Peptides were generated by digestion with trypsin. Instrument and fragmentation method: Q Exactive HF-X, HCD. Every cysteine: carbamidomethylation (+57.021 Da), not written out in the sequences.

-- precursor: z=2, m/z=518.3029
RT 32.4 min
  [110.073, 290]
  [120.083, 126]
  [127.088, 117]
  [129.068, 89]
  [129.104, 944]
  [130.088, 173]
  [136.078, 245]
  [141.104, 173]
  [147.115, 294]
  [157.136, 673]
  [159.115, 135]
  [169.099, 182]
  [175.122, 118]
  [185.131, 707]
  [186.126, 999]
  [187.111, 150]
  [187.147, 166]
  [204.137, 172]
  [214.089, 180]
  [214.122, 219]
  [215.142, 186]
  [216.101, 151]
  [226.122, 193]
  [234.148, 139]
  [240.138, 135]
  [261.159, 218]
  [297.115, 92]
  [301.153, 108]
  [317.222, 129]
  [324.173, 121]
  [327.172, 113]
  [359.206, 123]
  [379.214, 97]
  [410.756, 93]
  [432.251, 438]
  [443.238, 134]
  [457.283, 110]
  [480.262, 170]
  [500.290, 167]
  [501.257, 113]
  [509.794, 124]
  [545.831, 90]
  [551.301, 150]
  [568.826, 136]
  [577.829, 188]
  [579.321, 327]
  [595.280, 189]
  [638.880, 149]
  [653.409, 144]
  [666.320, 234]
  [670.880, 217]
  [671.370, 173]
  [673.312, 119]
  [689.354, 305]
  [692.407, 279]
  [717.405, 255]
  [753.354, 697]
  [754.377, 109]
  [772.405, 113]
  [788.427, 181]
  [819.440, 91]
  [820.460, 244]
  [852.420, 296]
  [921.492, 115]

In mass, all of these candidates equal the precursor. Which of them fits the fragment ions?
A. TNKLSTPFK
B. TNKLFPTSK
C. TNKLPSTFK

Answer: B (TNKLFPTSK). b and y ions that find a matching peak: 6 for A, 8 for B and 6 for C.

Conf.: firm
Fragment ions: 120.083 [immonium F], 129.104 [y1-H2O], 130.088 [y1-NH3], 147.115 [y1], 216.101 [b2], 234.148 [y2], 327.172 [b3-NH3], 410.756 [y7²⁺], 432.251 [y4], 457.283 [b4], 509.794 [parent-NH3²⁺], 579.321 [y5], 692.407 [y6]
Likely also present: ALVSAAEM[Oxidation]TK (2+), giving 185.131 [b2], 595.280 [y5], 666.320 [y6], 753.354 [y7], 852.420 [y8]